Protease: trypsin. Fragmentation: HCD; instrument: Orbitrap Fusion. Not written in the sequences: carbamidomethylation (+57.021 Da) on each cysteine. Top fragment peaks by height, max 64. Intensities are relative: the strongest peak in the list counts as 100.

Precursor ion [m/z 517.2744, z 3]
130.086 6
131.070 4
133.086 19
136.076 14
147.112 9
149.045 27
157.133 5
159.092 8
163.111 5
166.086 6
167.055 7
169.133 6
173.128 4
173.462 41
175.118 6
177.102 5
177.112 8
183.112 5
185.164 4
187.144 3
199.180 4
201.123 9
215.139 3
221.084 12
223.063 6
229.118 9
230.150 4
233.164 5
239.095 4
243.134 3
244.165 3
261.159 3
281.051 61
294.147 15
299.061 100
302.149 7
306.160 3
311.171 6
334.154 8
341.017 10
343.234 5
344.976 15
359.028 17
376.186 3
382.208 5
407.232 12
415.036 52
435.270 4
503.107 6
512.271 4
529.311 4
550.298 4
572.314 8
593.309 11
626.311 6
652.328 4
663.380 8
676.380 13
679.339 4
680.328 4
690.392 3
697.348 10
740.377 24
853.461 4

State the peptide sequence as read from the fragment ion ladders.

The neutral mass is 1548.801 Da for the 3+ precursor at m/z 517.2744.

From the C-terminus, the y series, with water plus one proton (19.018) as its origin:
y1 147.112: +128.094 = K
y2 294.147: +147.035 = M(+15.99)
y3 407.232: +113.085 = L/I
y4 593.309: +186.077 = W
y5 740.377: +147.068 = F
y6 853.461: +113.084 = L/I
How far from the last y ion to MH+? 696.35 = an unread stretch

b-ion ladder, read starting at the N-terminus, from a single proton (1.007):
b2 229.118: +228.111 = a gap that fits D + L/I, or E + V, or M + P (order open)
b(n) 512.271: +283.153 = an unread stretch
b(n) 626.311: +114.040 = N
b(n) 697.348: +71.037 = A

The steps fix (228.111 Da)(283.153 Da)NALFWLM[+15.9949]K, where a mass stands for residues that they leave open. Any L could be I.

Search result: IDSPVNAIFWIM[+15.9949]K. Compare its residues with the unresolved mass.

The gap of 228.111 is ID, calculated 228.111.
The gap of 283.153 is SPV, calculated 283.153.
Peptide mass: 1548.801 Da (calculated).

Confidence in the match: 99%
Assigned peaks: 740.377 [y5]; 294.147 [y2]; 676.380 [y5-64]; 407.232 [y3]; 593.309 [y4]; 697.348 [b7]; 201.123 [a2]; 229.118 [b2]; 147.112 [y1]; 159.092 [imm W]; 626.311 [b6]; 130.086 [y1-17]; 343.234 [y3-64]; 853.461 [y6]; 512.271 [b5]; 680.328 [b7-17]; 679.339 [b7-18]; 529.311 [y4-64]; 230.150 [y2-64]